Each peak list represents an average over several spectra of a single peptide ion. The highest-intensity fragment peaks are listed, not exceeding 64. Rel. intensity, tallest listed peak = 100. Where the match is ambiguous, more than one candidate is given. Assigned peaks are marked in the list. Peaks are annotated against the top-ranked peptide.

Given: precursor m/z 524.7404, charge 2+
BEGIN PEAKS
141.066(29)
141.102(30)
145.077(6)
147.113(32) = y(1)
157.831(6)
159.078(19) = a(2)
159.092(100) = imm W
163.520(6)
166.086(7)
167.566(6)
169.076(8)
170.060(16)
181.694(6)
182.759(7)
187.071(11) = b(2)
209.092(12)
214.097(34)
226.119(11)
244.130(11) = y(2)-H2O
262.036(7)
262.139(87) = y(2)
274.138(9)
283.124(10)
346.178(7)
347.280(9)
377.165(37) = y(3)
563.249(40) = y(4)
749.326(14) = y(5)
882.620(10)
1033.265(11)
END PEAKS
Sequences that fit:
* ADIWWDDK [very strong]
Mods: none
Theoretical neutral mass: 1047.4662 Da
Intensity explained: 59%
Bonds covered: 6 of 7
Order not shown by the fragments: A1-D2

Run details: Fragmentation mode: HCD.